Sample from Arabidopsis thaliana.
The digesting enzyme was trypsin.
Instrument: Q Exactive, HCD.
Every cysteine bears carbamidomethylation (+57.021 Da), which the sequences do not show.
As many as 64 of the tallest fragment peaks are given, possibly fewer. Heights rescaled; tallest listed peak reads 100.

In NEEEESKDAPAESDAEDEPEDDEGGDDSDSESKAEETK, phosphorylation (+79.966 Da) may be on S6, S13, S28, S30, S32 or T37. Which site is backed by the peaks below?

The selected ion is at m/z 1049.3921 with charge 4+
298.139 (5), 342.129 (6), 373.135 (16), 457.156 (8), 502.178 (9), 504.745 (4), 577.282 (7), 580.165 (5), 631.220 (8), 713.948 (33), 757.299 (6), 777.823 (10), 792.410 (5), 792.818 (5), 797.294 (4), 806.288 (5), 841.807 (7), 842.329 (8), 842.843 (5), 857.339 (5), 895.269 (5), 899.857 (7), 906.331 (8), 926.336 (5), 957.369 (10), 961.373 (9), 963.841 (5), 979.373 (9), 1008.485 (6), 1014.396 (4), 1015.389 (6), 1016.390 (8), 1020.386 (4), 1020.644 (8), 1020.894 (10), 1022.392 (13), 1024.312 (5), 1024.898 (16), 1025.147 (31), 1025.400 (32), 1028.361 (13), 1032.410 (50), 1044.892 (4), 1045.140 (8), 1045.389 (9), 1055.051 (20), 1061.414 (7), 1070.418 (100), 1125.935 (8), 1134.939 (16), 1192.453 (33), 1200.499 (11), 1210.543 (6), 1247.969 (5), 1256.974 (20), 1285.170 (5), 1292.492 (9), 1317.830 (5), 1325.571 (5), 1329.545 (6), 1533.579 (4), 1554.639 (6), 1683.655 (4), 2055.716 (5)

Modification site S13, peptide NEEEESKDAPAES(ph)DAEDEPEDDEGGDDSDSESKAEETK. b9+ at 1032.410, y29+++ at 1055.051 and b11+ at 1200.499 can be matched with the modification on S13, but not with it on S6. Checked against y20+++ at 713.948, y20++ at 1070.418 and y22++ at 1192.453: S13 fits, no fit for S28. The site that agrees with y20+++ at 713.948, y20++ at 1070.418 and y22++ at 1192.453 is S13 and not S30.

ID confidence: 0.99
Interpreted peaks: 1070.418 y20++, 1032.410 b9+, 1192.453 y22++, 713.948 y20+++, 1025.400 precursor-H3PO4++++ M+2, 1025.147 precursor-H3PO4++++ M+1, 1055.051 y29+++, 1256.974 y23++, 1134.939 y21++, 1024.898 precursor-H3PO4++++, 373.135 b3+, 1028.361 b18++, 1200.499 b11+, 957.369 y18++, 777.823 y15++, 1045.389 precursor-NH3++++ M+1, 961.373 b8+, 502.178 b4+, 1292.492 y24++, 979.373 b18-H3PO4++, 1125.935 y21-H2O++, 1045.140 precursor-NH3++++, 906.331 b16++, 631.220 b5+, 457.156 internal PEDD, 577.282 y5+, 899.857 y17++, 1061.414 y20-H2O++, 841.807 b15++, 1008.485 y9+, 1329.545 b12+, 1210.543 y11+, 757.299 b14-H3PO4++, 1015.389 b9-NH3+, 342.129 internal DEP, 1554.639 y15+, 792.818 b15-H3PO4++, 1317.830 y36+++, 963.841 b17++, 792.410 y7+, 806.288 b14++, 580.165 internal PAES(ph)D, 857.339 b16-H3PO4++, 1247.969 y23-H2O++, 298.139 internal PAE, 2055.716 b18+, 1325.571 y12+, 504.745 y9++, 1014.396 b9-H2O+, 1044.892 precursor-H2O++++